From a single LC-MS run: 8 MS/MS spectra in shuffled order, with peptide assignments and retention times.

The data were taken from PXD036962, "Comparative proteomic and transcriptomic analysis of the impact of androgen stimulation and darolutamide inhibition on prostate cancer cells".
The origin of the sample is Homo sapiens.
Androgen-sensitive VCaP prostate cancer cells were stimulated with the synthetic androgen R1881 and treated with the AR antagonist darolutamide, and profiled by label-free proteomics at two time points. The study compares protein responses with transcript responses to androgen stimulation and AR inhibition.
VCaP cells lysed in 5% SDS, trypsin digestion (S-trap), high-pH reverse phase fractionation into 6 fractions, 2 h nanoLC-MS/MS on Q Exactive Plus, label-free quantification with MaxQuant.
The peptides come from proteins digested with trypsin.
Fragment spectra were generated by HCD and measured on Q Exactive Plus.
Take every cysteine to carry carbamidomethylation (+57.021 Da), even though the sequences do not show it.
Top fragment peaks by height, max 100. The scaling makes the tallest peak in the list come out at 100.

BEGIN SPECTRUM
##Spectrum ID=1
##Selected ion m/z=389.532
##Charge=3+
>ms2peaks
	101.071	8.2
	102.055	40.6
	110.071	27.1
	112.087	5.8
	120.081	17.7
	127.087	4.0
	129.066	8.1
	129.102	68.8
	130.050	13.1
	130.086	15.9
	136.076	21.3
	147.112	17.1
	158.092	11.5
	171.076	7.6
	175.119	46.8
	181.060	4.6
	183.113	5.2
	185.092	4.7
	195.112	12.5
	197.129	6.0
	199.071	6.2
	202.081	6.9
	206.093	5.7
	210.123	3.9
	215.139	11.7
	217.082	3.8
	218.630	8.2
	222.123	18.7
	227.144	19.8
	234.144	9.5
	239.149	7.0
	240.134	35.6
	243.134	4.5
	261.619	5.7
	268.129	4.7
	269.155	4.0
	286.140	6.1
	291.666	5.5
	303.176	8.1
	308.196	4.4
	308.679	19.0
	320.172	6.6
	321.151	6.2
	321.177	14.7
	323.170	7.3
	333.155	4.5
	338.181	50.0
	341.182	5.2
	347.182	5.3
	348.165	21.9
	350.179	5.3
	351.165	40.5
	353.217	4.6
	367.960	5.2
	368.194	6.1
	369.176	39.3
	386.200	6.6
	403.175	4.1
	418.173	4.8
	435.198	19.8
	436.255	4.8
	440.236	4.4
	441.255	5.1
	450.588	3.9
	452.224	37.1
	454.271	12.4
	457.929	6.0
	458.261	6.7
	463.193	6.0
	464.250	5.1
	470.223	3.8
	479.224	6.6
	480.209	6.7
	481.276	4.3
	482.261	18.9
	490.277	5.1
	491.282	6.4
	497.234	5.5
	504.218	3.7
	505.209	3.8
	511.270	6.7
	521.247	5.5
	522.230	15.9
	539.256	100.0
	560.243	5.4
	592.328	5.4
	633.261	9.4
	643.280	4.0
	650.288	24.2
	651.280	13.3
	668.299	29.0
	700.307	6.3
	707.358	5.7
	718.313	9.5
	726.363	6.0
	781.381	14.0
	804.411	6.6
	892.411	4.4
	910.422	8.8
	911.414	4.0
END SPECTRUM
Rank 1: QKELESNYR - very strong
Peak annotations:
- a1, 101.071
- immonium E, 102.055
- immonium R-17, 112.087
- b2-18^2, 120.081
- immonium Y, 136.076
- y1-17, 158.092
- y1, 175.119
- b3-17^2, 185.092
- int. ES-18, 199.071
- int. SN, 202.081
- int. EL-28, 215.139
- int. ES, 217.082
- b2-18, 239.149
- b2-17, 240.134
- int. EL, 243.134
- y4-17^2, 261.619
- y2-18, 320.172
- y2, 338.181
- b3-18, 368.194
- b3-17, 369.176
- b3, 386.200
- y3-17, 435.198
- y3, 452.224
- b4-18, 481.276
- b4-17, 482.261
- y4-18, 521.247
- y4-17, 522.230
- y4, 539.256
- y5-18, 650.288
- y5, 668.299
- y6, 781.381
- y7-18, 892.411
- y7, 910.422
tR = 22.2 min

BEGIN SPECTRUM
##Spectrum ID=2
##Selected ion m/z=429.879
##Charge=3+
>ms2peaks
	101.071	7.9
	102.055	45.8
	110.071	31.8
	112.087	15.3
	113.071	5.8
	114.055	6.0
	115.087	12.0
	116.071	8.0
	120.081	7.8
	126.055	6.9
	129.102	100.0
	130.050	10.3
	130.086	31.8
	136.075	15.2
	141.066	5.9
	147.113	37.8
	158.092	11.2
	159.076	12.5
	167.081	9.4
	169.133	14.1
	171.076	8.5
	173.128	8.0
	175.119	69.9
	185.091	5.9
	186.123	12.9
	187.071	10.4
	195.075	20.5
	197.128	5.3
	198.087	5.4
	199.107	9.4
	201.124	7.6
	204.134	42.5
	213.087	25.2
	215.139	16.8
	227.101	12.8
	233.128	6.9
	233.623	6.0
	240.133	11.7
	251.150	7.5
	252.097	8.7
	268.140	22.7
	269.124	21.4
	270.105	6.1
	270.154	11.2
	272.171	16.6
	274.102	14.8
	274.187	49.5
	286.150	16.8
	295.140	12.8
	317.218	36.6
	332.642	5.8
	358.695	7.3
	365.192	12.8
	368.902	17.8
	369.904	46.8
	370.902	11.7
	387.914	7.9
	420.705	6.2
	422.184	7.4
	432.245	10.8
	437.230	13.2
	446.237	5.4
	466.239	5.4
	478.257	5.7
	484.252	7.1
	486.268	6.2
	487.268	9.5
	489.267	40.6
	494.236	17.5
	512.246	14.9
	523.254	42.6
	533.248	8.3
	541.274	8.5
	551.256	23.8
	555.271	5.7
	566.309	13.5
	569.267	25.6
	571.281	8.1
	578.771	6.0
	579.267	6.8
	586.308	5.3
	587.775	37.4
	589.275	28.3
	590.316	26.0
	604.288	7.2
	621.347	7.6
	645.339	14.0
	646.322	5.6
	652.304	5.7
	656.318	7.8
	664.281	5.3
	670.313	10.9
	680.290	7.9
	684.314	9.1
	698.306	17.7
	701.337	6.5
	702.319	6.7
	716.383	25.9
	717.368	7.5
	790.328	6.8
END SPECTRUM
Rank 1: ERPEGETGDLGK - very strong
Peak annotations:
- a1, 102.055
- immonium R-17, 112.087
- y1-18, 129.102
- y1-17, 130.086
- y1, 147.113
- y2-18, 186.123
- y2, 204.134
- b2-18, 268.140
- b2-17, 269.124
- int. TGD, 274.102
- b2, 286.150
- y3, 317.218
- b3-18, 365.192
- y4, 432.245
- a4, 484.252
- y5, 489.267
- b4-18, 494.236
- b4, 512.246
- a5, 541.274
- b5-18, 551.256
- b5, 569.267
- y11-17^2, 571.281
- y6, 590.316
- a6, 670.313
- b6, 698.306
tR = 22.5 min

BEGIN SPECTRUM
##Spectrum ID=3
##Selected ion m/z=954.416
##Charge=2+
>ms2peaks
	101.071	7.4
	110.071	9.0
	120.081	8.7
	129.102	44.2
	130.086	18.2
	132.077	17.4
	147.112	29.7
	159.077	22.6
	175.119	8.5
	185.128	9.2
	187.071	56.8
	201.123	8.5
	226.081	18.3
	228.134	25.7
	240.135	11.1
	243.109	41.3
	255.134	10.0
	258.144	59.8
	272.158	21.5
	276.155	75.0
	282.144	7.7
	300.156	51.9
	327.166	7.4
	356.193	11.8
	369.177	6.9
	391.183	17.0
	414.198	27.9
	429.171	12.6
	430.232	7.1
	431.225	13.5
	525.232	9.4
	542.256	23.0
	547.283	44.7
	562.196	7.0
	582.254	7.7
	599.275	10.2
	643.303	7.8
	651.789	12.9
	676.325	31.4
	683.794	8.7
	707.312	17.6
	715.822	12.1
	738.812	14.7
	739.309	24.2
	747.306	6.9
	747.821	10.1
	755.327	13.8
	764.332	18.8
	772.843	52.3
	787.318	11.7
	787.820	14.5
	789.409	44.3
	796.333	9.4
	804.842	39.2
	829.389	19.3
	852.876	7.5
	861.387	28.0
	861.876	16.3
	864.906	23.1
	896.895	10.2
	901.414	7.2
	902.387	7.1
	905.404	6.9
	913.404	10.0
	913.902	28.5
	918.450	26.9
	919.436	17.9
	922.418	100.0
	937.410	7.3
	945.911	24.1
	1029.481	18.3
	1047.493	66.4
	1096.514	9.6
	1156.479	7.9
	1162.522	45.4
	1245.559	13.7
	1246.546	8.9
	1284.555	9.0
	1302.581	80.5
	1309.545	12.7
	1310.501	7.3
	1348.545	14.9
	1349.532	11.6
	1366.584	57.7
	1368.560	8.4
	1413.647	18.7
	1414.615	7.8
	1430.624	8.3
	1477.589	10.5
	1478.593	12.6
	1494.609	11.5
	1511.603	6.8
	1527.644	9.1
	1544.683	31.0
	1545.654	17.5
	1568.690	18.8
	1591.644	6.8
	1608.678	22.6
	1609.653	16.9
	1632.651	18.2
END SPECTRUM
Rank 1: DAINQGM[+15.9949]DEELERDEK - very strong
Peak annotations:
- immonium Q, 101.071
- y1-18, 129.102
- y1-17, 130.086
- y1, 147.112
- a2, 159.077
- int. AI, 185.128
- b2, 187.071
- int. IN, 228.134
- int. NQ, 243.109
- y2-18, 258.144
- a3, 272.158
- y2, 276.155
- b3-18, 282.144
- b3, 300.156
- int. INQ, 356.193
- y3, 391.183
- b4, 414.198
- b5-17, 525.232
- b5, 542.256
- y4, 547.283
- b6-17, 582.254
- b6, 599.275
- y11-64^2, 651.789
- y5, 676.325
- y11^2, 683.794
- y12-64^2, 715.822
- y12-18^2, 738.812
- y12-17^2, 739.309
- y12^2, 747.821
- y13-64^2, 772.843
- y6, 789.409
- y13-17^2, 796.333
- y13^2, 804.842
- y14-64^2, 829.389
- y14-17^2, 852.876
- y14^2, 861.387
- y15-64^2, 864.906
- y15^2, 896.895
- y7, 918.450
- precursor-64^2, 922.418
- precursor-17^2, 945.911
- y8-18, 1029.481
- y8, 1047.493
- y9, 1162.522
- y10-64, 1245.559
- y11-64, 1302.581
- y10, 1309.545
- y11, 1366.584
- y13-64, 1544.683
- b14-64, 1568.690
- y13-17, 1591.644
- y13, 1608.678
tR = 48.2 min

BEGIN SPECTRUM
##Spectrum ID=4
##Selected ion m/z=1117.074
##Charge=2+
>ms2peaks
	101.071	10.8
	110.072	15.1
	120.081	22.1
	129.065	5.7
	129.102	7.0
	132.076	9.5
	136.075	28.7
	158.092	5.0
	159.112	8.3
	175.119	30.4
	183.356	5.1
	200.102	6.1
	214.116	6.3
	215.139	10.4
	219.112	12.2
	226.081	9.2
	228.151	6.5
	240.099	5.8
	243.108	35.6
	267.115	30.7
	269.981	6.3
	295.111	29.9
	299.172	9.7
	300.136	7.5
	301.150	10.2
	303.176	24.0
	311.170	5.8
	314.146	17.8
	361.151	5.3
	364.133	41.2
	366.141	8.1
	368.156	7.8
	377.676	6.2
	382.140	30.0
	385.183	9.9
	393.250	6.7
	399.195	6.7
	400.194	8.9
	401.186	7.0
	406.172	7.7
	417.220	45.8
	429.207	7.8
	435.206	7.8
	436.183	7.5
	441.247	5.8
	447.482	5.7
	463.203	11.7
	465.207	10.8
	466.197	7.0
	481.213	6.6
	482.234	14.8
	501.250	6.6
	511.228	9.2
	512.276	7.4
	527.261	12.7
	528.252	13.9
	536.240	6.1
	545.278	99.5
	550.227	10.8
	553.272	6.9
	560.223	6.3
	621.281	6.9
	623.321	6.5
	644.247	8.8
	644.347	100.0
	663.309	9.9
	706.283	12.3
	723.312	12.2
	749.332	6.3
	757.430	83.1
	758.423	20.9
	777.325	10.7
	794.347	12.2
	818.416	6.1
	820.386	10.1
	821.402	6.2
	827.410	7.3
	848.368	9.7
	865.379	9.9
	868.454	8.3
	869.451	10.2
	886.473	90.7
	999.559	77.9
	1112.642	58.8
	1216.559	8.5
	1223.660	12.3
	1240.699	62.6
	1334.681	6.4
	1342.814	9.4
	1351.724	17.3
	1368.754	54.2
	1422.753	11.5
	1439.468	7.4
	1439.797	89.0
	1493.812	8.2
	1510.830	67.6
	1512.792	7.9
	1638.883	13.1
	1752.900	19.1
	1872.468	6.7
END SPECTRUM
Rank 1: YMSVNQAAQQLLEIVQNQR - very strong
Peak annotations:
- immonium Q, 101.071
- immonium Y, 136.075
- y1-17, 158.092
- y1, 175.119
- int. QA, 200.102
- int. VN, 214.116
- int. NQ, 243.108
- a2, 267.115
- b2, 295.111
- int. SVN, 301.150
- y2, 303.176
- int. NQA, 314.146
- b3-18, 364.133
- b3, 382.140
- int. NQAA, 385.183
- int. QAAQ, 399.195
- y3-17, 400.194
- y3, 417.220
- int. SVNQ, 429.207
- int. AQQL, 441.247
- b4-18, 463.203
- b4, 481.213
- y4-17, 528.252
- y4, 545.278
- y5, 644.347
- b6-17, 706.283
- b6, 723.312
- y6, 757.430
- b7-17, 777.325
- b7, 794.347
- b8-17, 848.368
- b8, 865.379
- y7-18, 868.454
- y7-17, 869.451
- y7, 886.473
- y8, 999.559
- y9, 1112.642
- y10-17, 1223.660
- y10, 1240.699
- y11-17, 1351.724
- y11, 1368.754
- y12, 1439.797
- y13-17, 1493.812
- y13, 1510.830
- y14, 1638.883
tR = 100.7 min

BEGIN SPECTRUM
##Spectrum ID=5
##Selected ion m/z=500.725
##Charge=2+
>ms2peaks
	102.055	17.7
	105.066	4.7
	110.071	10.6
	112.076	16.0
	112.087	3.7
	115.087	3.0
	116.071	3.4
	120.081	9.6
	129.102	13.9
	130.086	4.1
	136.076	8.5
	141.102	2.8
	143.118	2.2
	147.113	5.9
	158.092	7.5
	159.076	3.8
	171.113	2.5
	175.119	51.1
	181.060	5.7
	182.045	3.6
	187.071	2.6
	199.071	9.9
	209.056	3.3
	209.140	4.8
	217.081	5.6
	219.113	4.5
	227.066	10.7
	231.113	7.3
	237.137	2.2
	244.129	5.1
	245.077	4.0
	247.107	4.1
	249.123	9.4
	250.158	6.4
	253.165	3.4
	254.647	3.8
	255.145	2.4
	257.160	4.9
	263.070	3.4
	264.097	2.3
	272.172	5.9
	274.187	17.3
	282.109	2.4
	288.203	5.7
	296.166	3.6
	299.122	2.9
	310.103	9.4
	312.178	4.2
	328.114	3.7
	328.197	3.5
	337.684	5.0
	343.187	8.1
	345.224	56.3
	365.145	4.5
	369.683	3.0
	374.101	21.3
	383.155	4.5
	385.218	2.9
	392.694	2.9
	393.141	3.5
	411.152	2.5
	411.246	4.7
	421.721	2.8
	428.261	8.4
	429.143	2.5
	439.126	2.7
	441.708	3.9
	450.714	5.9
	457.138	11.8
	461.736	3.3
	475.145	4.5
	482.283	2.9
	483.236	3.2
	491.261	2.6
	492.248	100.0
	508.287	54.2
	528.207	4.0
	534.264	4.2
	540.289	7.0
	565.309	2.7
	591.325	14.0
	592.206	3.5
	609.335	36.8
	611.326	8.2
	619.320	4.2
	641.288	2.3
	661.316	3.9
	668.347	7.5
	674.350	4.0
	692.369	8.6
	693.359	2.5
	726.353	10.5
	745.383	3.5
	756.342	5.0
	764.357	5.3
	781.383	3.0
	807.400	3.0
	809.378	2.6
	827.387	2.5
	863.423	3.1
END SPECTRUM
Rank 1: EDM[+15.9949]TYAVR - very strong
Peak annotations:
- a1, 102.055
- immonium R-17, 112.087
- immonium Y, 136.076
- int. AV-28, 143.118
- y1-17, 158.092
- int. AV, 171.113
- y1, 175.119
- a2, 217.081
- b2-18, 227.066
- b2, 245.077
- y4^2, 254.647
- y2-17, 257.160
- int. DM[+15.9949], 263.070
- y2, 274.187
- y5-18^2, 296.166
- b3-64, 328.114
- y3-17, 328.197
- y3, 345.224
- y6-18^2, 369.683
- b3-18, 374.101
- b4-18, 475.145
- y4-17, 491.261
- y4, 508.287
- y5-18, 591.325
- y5, 609.335
- y6-64, 692.369
- y7-64, 807.400
tR = 27.3 min

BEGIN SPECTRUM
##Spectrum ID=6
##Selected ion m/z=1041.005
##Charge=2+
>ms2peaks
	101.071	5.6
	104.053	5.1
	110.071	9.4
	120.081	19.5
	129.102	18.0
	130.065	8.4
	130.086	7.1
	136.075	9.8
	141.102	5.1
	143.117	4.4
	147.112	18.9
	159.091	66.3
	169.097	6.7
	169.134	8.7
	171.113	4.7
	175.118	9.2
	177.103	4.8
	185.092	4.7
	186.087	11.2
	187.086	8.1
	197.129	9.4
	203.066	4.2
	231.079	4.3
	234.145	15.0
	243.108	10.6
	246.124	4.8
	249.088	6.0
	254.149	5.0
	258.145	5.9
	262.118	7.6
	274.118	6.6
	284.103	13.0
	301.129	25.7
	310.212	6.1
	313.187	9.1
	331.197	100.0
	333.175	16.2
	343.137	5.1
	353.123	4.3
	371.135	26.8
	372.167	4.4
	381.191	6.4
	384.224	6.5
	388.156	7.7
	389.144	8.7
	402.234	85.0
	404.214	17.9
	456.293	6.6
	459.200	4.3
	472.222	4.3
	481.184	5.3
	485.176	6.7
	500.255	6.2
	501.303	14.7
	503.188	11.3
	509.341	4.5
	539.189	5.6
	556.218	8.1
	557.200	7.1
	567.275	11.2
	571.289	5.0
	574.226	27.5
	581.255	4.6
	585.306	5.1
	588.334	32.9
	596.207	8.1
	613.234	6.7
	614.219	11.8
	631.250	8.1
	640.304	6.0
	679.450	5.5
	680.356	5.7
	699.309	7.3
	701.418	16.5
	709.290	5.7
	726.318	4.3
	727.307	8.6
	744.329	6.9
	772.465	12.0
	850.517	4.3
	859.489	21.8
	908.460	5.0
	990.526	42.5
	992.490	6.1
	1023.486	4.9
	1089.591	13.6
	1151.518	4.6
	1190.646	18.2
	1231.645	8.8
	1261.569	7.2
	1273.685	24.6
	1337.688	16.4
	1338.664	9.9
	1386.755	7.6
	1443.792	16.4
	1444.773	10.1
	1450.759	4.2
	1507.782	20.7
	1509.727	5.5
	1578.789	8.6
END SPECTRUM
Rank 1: DSWNAGIM[+15.9949]TVMSALSVAPSK - very strong
Peak annotations:
- immonium M, 104.053
- y1-18, 129.102
- y1-17, 130.086
- int. AP-28, 141.102
- int. GI-28, 143.117
- y1, 147.112
- immonium W, 159.091
- int. AP, 169.097
- int. GI, 171.113
- int. PS, 185.092
- int. NA, 186.087
- b2, 203.066
- int. M[+15.9949]T-18, 231.079
- y2, 234.145
- int. NAG, 243.108
- int. SW-28, 246.124
- int. M[+15.9949]T, 249.088
- int. SVA, 258.145
- int. SW, 274.118
- int. WN, 301.129
- y3-18, 313.187
- y3, 331.197
- b3-18, 371.135
- int. WNA, 372.167
- y4-18, 384.224
- b3, 389.144
- y4, 402.234
- int. SWNA, 459.200
- b4-18, 485.176
- y5, 501.303
- b4, 503.188
- b5-18, 556.218
- b5-17, 557.200
- b5, 574.226
- y6, 588.334
- b6-18, 613.234
- b6-17, 614.219
- b6, 631.250
- y7, 701.418
- b7-18, 726.318
- b7-17, 727.307
- b7, 744.329
- y8, 772.465
- y9, 859.489
- y10, 990.526
- y11, 1089.591
- y12, 1190.646
- y13-64, 1273.685
- y13, 1337.688
- y15-64, 1443.792
- y14, 1450.759
- y15, 1507.782
tR = 97.5 min

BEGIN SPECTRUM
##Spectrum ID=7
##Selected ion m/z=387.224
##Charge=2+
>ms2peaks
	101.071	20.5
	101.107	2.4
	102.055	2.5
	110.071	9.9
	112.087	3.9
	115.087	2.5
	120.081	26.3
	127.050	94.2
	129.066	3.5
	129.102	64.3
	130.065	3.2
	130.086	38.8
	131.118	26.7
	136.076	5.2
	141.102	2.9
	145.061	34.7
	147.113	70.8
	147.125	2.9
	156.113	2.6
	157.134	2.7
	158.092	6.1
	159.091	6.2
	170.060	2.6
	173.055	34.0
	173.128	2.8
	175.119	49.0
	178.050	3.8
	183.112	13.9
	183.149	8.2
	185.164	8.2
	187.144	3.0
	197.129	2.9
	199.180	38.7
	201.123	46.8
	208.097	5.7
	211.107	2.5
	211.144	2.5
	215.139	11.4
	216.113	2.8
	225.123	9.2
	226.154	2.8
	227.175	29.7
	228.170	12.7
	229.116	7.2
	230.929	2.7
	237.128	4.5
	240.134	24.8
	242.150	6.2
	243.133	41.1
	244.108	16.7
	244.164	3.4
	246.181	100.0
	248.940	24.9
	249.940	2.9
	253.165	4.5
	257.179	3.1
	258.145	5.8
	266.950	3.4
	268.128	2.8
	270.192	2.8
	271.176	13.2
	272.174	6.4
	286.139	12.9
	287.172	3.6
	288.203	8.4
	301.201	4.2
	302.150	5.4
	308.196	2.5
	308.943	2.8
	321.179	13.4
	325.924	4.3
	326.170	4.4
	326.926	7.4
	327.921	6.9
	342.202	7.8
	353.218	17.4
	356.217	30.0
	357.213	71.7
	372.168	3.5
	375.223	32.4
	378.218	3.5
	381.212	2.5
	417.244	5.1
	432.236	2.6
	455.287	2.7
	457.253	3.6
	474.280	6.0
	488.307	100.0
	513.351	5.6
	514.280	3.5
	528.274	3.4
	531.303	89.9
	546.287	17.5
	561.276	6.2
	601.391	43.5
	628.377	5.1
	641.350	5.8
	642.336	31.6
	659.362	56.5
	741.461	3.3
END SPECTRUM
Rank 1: GDLLEVK - very strong
Peak annotations:
- immonium K, 101.107
- immonium E, 102.055
- y1-18, 129.102
- y1-17, 130.086
- a2, 145.061
- y1, 147.113
- b2, 173.055
- y2-18, 228.170
- y2, 246.181
- a3, 258.145
- b3-18, 268.128
- b3, 286.139
- y5^2, 301.201
- int. DLL, 342.202
- int. LLE, 356.217
- y3-18, 357.213
- y3, 375.223
- precursor-18^2, 378.218
- b4-18, 381.212
- int. LLEV, 455.287
- y4, 488.307
- y5, 601.391
tR = 48.5 min

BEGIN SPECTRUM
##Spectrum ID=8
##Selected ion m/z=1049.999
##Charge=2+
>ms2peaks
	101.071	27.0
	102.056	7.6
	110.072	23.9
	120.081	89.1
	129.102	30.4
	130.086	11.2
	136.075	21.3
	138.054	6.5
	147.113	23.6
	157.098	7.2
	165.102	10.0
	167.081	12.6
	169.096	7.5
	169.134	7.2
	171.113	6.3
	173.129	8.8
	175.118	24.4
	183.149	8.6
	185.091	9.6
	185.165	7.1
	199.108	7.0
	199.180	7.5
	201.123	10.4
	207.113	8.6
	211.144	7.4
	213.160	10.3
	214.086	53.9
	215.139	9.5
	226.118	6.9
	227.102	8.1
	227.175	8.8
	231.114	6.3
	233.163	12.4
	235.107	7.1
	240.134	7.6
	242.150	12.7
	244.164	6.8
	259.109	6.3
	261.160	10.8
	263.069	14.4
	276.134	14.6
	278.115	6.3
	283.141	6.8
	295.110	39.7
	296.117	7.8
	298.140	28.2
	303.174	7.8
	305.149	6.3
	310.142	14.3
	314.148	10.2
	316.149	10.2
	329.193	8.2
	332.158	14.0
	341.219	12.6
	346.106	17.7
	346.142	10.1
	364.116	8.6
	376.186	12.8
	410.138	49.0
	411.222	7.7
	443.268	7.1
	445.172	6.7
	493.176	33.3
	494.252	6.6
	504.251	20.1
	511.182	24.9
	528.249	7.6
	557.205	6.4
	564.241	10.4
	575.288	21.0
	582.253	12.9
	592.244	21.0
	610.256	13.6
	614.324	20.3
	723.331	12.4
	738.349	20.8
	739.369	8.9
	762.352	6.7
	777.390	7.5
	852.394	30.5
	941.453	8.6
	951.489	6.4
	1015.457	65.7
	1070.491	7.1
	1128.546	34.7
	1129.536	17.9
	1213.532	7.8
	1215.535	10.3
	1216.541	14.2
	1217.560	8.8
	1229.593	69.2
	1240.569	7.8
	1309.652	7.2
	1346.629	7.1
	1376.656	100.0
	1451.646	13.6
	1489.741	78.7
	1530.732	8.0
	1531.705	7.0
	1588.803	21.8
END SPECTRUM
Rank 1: FM[+15.9949]DTVIFTLYNYASNQR - very strong
Peak annotations:
- immonium Q, 101.071
- immonium F, 120.081
- immonium Y, 136.075
- int. TV-28, 173.129
- y1, 175.118
- int. VI-28, 185.165
- int. TV, 201.123
- int. YA-28, 207.113
- int. VI, 213.160
- int. TL, 215.139
- b2-64, 231.114
- int. IF-28, 233.163
- int. YA, 235.107
- int. IF, 261.160
- int. M[+15.9949]D, 263.069
- int. YN, 278.115
- b2, 295.110
- int. DTV-18, 298.140
- y2, 303.174
- int. DTV, 316.149
- int. M[+15.9949]DT-18, 346.106
- b3-64, 346.142
- int. M[+15.9949]DT, 364.116
- b3, 410.138
- b4-18, 493.176
- y4, 504.251
- b4, 511.182
- y5, 575.288
- b5-18, 592.244
- b5, 610.256
- b6, 723.331
- y6, 738.349
- y7, 852.394
- y8, 1015.457
- y9, 1128.546
- y10, 1229.593
- y11, 1376.656
- y12, 1489.741
- y13, 1588.803
tR = 88.2 min